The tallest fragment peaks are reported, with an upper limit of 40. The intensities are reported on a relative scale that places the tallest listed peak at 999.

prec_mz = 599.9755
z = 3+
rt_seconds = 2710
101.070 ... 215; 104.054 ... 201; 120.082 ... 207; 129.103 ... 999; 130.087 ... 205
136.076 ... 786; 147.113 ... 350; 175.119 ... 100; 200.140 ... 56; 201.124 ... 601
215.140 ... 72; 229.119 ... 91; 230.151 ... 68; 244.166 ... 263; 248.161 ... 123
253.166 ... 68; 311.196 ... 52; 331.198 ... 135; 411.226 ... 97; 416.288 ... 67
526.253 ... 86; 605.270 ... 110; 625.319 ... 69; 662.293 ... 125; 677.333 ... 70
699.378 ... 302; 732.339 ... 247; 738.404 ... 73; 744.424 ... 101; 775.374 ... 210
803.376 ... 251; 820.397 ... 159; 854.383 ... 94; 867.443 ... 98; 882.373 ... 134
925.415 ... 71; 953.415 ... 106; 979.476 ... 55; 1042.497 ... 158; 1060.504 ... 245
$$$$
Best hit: IRDTDMAKEIVDYTK (99%)
Molecular formula: C77H128N20O27S; Calculated mass: 1796.8978 Da; Error: +3.8 ppm; Matched intensity: 58%; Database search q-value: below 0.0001; Neutral mass: 1796.905 Da
Labelled peaks:
ion	m/z
imm(M)	104.05
y1-H2O+	129.10
y1-NH3+	130.09
imm(Y)	136.08
y1+	147.11
int(AK)	200.14
y2-H2O+	230.15
y2+	248.16
b2-NH3+	253.17
y3+	411.23
y4+	526.25
y5+	625.32
b6+	732.34
y6+	738.40
a7+	775.37
b7+	803.38
y7+	867.44
b9-H2O+	1042.50
b9+	1060.50

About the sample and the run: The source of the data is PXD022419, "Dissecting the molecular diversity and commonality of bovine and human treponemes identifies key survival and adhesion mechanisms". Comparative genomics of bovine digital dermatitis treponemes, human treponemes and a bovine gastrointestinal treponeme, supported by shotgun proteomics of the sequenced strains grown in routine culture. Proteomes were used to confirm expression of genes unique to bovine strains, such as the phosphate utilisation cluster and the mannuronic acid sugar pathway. Experimental condition: material: cell pellet. The sample was digested using trypsin. Measurements were performed with Q Exactive as the instrument.